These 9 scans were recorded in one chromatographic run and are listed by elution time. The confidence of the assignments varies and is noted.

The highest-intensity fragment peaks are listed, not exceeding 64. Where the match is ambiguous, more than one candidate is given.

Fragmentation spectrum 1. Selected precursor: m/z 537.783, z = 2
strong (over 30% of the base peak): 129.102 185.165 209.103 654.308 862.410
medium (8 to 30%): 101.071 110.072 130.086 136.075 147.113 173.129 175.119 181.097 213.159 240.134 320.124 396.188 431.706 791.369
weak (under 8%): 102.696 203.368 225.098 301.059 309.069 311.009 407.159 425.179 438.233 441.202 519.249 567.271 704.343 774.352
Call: VIAHSEYQK [0.99]
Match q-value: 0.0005
Ion assignments: y1-H2O+ 129.102, a2+ 185.165, y7+ 862.410, internal AH 209.103, y5+ 654.308, immonium H 110.072, b2+ 213.159, y7++ 431.706, y1+ 147.113, y1-NH3+ 130.086, y6++ 396.188, y6+ 791.369, immonium Y 136.075, immonium Q 101.071, internal AHSE 425.179, y3+ 438.233, y4+ 567.271, internal HS 225.098

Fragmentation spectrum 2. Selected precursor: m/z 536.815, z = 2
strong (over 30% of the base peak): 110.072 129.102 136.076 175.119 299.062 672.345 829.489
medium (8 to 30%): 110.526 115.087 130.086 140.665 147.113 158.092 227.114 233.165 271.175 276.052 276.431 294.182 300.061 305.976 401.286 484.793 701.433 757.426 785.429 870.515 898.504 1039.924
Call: SRQGSGVILR [0.99]
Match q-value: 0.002
Ion assignments: y1+ 175.119, b7+ 672.345, y8+ 829.489, b8+ 785.429, y7+ 701.433, y2-NH3+ 271.175, b2-NH3+ 227.114, y1-NH3+ 158.092, y9-NH3++ 484.793, y3+ 401.286, b9+ 898.504, a9+ 870.515

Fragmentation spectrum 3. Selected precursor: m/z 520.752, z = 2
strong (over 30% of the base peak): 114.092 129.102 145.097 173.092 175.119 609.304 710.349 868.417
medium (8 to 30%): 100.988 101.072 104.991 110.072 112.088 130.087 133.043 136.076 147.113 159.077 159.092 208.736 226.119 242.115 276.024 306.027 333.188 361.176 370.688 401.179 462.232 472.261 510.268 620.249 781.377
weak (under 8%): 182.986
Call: TASATFESAR [0.99]
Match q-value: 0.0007
Ion assignments: a2+ 145.097, y8+ 868.417, b2+ 173.092, y1+ 175.119, y6+ 710.349, y5+ 609.304, y4+ 462.232, y7+ 781.377, b3-H2O+ 242.115, internal AS 159.077, y3+ 333.188, immonium R-NH3 112.088

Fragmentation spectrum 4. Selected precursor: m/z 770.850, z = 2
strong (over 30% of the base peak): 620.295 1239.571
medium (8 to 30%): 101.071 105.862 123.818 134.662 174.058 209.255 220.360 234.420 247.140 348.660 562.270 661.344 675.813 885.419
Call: [Acetyl]-MQPQESHVHYSR [0.90]
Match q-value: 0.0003
Ion assignments: y10+ 1239.571, y10++ 620.295, immonium Q 101.071, y4+ 562.270, b1+ 174.058, y7+ 885.419, y5+ 661.344, y11-NH3++ 675.813

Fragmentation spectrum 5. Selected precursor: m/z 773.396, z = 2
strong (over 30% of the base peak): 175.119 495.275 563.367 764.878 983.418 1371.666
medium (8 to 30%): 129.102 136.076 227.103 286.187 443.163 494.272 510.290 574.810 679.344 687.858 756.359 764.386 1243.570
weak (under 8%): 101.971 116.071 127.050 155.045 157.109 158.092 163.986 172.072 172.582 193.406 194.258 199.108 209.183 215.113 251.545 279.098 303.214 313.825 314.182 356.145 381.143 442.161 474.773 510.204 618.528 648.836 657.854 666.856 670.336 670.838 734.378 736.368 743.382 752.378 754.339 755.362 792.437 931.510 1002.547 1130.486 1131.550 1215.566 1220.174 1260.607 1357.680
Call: GNPEEARNDFLKR [0.99]
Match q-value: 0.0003
Ion assignments: y1+ 175.119, y4+ 563.367, b9+ 983.418, prec-NH3++ 764.878, b12+ 1371.666, y8++ 510.290, y11-NH3++ 679.344, y11++ 687.858, y9++ 574.810, prec-H2O++ 764.386, b11+ 1243.570, internal PE 227.103, y2-NH3+ 286.187, y6+ 792.437, y1-NH3+ 158.092, internal PEE 356.145, y11-NH3+ 1357.680, y2+ 303.214, y12-NH3++ 736.368, b2+ 172.072, y8-NH3+ 1002.547, b2-NH3+ 155.045, y7++ 474.773, internal PE-CO 199.108, y1-H2O+ 157.109, b10+ 1130.486, b4-NH3+ 381.143, y7-NH3+ 931.510

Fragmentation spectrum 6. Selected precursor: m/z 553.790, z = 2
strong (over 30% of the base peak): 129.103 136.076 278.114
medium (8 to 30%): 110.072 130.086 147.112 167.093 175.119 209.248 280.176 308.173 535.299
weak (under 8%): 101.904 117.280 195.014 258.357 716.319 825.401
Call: unidentified

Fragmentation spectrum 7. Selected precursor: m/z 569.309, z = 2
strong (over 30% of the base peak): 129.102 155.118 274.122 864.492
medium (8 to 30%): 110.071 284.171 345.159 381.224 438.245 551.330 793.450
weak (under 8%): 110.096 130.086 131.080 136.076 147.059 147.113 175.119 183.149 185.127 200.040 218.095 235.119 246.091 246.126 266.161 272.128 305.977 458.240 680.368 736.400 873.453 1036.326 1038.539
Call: not identified

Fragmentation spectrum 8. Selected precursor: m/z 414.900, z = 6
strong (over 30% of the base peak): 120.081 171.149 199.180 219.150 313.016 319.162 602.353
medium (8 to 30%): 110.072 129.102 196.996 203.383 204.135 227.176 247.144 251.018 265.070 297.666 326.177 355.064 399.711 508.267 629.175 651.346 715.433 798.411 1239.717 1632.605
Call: no confident match

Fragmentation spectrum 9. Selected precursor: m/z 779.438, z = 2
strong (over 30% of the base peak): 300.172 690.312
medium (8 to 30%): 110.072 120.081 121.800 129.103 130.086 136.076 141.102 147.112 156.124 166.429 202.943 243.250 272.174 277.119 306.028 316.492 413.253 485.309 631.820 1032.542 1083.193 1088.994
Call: LWILTKLPGEMEK [0.90]
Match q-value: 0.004
Ion assignments: b2+ 300.172, y6+ 690.312, y1-H2O+ 129.103, y1+ 147.112, a2+ 272.174, y9+ 1032.542, y1-NH3+ 130.086, b3+ 413.253

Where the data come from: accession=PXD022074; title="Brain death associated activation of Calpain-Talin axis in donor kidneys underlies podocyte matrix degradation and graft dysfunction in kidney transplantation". Source organism: Homo sapiens. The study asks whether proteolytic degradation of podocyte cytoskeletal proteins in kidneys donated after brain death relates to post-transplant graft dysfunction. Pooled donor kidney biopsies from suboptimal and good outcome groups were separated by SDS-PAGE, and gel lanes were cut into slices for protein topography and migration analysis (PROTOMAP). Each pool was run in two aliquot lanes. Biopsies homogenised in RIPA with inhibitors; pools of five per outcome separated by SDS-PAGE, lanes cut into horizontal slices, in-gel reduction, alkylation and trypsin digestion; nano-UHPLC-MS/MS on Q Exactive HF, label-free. Recorded for this sample: run type: fraction series; material: kidney cortex biopsy, pooled; fraction: gel slice 19. Enzyme: trypsin. Acquisition was done on Q Exactive HF.